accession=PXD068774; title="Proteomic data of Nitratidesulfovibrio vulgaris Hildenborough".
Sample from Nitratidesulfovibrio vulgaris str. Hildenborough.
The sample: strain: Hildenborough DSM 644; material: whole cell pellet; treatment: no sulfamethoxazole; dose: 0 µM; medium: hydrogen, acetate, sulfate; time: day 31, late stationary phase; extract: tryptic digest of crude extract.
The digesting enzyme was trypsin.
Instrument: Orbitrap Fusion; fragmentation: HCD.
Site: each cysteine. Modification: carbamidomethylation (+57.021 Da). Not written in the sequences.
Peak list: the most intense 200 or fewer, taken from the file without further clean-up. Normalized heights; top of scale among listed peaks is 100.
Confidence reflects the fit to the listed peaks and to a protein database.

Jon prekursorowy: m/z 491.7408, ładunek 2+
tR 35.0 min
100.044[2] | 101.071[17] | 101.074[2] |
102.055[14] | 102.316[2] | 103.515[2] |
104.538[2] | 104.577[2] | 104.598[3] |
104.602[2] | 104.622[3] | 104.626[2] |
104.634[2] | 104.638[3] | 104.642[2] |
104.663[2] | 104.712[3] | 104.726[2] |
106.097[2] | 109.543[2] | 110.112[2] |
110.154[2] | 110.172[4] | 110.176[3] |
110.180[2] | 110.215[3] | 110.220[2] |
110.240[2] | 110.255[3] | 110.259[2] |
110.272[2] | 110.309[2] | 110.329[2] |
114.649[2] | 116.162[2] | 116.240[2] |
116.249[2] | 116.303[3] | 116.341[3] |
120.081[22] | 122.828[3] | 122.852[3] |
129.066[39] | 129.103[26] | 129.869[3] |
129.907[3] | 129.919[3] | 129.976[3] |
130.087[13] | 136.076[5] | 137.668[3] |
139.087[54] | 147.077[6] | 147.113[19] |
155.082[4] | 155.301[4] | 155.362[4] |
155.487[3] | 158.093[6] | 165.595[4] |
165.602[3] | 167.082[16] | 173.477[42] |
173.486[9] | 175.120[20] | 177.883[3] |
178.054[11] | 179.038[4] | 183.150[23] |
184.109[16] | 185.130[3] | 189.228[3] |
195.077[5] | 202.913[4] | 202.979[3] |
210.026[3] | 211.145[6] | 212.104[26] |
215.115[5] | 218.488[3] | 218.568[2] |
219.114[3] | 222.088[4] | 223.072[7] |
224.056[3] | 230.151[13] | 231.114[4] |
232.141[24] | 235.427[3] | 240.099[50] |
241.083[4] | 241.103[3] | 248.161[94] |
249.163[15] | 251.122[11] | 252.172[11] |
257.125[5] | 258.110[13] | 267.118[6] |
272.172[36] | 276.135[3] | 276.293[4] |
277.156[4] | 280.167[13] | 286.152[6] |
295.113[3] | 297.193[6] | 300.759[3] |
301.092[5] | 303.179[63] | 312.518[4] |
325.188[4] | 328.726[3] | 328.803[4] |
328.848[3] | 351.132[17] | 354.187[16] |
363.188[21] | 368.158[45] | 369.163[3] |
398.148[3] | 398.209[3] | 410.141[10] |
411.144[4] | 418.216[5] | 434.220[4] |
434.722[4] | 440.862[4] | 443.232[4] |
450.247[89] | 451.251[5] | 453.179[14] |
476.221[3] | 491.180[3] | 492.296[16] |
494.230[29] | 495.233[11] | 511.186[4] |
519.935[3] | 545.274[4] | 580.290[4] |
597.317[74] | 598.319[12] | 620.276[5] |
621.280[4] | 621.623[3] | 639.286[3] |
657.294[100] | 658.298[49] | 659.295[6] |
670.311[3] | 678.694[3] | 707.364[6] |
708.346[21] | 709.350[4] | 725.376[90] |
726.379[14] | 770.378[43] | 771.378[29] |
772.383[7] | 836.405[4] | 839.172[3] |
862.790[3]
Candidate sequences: {"EQQFFAGR": "very high"}
Modifications: none
Formula: C44H63N13O13
Calculated monoisotopic mass: 981.4668 Da
Error: +0.2 ppm
Intensity explained: 35%
Source protein: Ferrous iron transport protein B (feoB, Q728N2)
Residues: 196-203
Observed mass: 981.467 Da
Cleavage: one end was not made by the enzyme
Order not shown by the fragments: E1-Q2
Peaks accounted for:
* 725.38 = y6
* 450.25 = y4
* 597.32 = y5
* 303.18 = y3
* 240.10 = b2-H2O
* 368.16 = b3-H2O
* 232.14 = y2
* 120.08 = imm(F)
* 708.35 = y6-NH3
* 363.19 = y6²⁺
* 175.12 = y1
* 101.07 = imm(Q)
* 726.38 = y6+i
* 102.06 = a1
* 258.11 = b2
* 598.32 = y5+i
* 158.09 = y1-NH3
* 286.15 = y3-NH3
* 215.12 = y2-NH3
* 451.25 = y4+i
* 709.35 = y6-NH3+i
* 241.08 = b2-NH3
* 836.41 = y7-NH3
* 580.29 = y5-NH3
* 276.14 = int. FAG
* 369.16 = b3-H2O+i
* 241.10 = b2-H2O+i